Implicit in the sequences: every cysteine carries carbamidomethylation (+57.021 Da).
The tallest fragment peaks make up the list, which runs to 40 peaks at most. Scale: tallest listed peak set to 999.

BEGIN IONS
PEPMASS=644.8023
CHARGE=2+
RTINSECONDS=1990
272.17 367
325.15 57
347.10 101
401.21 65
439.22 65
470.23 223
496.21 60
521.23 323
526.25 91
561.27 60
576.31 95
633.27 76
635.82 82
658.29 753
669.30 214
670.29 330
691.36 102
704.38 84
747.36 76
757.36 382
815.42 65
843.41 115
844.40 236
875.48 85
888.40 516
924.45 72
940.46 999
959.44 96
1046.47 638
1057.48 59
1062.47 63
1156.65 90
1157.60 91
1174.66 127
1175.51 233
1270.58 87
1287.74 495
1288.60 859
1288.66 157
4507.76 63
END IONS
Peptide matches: {"LESAMVHWCR": "very high"}
Mods: only the fixed ones
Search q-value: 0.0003
Ions assigned: {"521.23": "y3", "658.29": "y4", "757.36": "y5", "888.40": "y6", "959.44": "y7", "1046.47": "y8", "1175.51": "y9", "401.21": "b4", "1288.60": "parent"}

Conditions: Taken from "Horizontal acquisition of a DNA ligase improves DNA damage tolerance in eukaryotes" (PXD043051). The sample was prepared from Adineta vaga. Sample conditions: material: whole animal soluble protein extract. The protein sample was treated with trypsin for digestion. MS used: timsTOF Pro.